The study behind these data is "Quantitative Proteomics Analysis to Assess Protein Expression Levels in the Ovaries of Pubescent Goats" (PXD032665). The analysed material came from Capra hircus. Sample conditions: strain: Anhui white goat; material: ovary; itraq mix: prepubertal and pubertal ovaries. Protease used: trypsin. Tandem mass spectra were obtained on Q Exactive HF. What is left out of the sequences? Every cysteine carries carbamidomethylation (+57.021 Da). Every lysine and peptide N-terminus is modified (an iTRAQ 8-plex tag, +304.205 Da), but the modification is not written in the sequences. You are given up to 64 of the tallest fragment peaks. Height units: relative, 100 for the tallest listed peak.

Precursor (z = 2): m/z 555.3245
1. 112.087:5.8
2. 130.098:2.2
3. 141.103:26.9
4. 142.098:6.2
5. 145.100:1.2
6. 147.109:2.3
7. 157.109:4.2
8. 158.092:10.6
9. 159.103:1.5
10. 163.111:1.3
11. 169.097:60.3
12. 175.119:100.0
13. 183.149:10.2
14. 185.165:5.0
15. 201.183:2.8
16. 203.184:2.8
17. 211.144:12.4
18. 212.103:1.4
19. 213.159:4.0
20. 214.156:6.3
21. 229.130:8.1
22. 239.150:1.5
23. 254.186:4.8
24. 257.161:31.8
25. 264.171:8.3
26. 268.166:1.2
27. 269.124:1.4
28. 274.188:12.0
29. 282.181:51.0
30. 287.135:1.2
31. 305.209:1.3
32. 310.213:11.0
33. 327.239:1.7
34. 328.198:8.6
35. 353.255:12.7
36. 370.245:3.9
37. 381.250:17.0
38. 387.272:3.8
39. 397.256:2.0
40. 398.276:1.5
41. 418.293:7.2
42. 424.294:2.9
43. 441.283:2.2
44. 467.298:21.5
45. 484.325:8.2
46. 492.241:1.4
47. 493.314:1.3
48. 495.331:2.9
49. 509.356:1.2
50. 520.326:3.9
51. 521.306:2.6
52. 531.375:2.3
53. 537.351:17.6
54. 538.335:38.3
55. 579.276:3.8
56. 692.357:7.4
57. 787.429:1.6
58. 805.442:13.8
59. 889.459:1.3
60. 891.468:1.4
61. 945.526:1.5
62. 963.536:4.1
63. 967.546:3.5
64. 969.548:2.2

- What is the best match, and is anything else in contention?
  LLSSTER
Chance of being right: 0.90

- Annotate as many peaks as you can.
  175.119 y1
158.092 y1-NH3
692.357 y6
418.293 b1
112.087 imm(R-NH3)
157.109 y1-H2O
579.276 y5
531.375 b2
492.241 y4
287.135 y2-NH3